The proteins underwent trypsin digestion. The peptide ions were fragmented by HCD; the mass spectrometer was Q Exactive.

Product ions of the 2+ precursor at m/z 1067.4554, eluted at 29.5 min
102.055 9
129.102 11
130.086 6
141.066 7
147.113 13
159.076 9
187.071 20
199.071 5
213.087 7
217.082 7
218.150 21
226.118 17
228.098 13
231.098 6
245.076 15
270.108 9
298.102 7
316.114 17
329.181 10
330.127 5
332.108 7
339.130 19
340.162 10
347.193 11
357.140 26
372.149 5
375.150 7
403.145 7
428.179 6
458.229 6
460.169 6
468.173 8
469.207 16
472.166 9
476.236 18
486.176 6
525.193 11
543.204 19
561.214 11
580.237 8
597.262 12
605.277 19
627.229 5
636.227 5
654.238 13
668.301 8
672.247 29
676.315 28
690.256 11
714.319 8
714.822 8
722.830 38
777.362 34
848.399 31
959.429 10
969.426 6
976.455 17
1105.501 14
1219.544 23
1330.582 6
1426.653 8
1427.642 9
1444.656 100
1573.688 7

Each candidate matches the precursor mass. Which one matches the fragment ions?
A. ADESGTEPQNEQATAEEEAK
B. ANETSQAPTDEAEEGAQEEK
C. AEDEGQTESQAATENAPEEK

It is A, ADESGTEPQNEQATAEEEAK. Tally of matched b and y ions: 20 for A, 1 for B and 2 for C.

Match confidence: high
Fragment matches: 102.055 E immonium, 129.102 y1-H2O, 130.086 y1-NH3, 147.113 y1, 159.076 a2, 187.071 b2, 199.071 internal-ES-H2O, 213.087 internal-TE-H2O, 217.082 internal-ES, 218.150 y2, 226.118 internal-PQ, 231.098 internal-TE, 245.076 internal-DE, 298.102 b3-H2O, 316.114 b3, 329.181 y3-H2O, 330.127 internal-AEE, 332.108 internal-DES, 340.162 internal-PQN, 347.193 y3, 372.149 internal-QNE, 375.150 a4, 403.145 b4, 460.169 b5, 469.207 internal-EPQN, 476.236 y4, 543.204 b6-H2O, 561.214 b6, 597.262 internal-PQNEQ, 605.277 y5, 668.301 internal-PQNEQA, 672.247 b7-H2O, 676.315 y6, 690.256 b7, 714.319 y13-NH3++, 714.822 y13-NH3++ isotope, 722.830 y13++, 777.362 y7, 848.399 y8, 959.429 y9-NH3, 976.455 y9, 1105.501 y10, 1219.544 y11, 1330.582 y12-NH3, 1426.653 y13-H2O, 1444.656 y13, 1573.688 y14